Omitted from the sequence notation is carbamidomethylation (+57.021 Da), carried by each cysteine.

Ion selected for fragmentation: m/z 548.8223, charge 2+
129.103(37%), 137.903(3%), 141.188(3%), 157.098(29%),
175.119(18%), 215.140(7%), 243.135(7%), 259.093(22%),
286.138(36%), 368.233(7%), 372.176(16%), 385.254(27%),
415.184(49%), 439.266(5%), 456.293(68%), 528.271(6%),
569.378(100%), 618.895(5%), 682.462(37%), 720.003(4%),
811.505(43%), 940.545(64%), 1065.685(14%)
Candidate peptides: {"(carb)-IEEILAPLR": "85%", "another sequence or form": "15%"}
PTMs: carbamylation on the N-terminus
Monoisotopic mass: 1095.6288 Da
Precursor mass error: +1.1 ppm
Explained intensity: 95%
Order taken from the database: P7-L8
Peak annotations:
129.103 a_1
157.098 b_1
175.119 y_1
215.140 EI-CO internal
243.135 EI internal
259.093 EE internal
286.138 b_2
368.233 y_3-NH3
372.176 EEI internal
385.254 y_3
415.184 b_3
439.266 y_4-NH3
456.293 y_4
528.271 b_4
569.378 y_5
682.462 y_6
811.505 y_7
940.545 y_8

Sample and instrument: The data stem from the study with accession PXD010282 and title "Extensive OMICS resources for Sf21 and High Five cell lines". The study's record names Spodoptera frugiperda and Trichoplusia ni. Experimental condition: strain: High Five; material: cells; extract: tryptic peptides, high pH reversed-phase prefractionated; method: MaxQuant Andromeda peak list, HCD FTMS. Digestion enzyme: trypsin. The peak lists were processed by MaxQuant, which moves fragments of known charge to their 1+ m/z.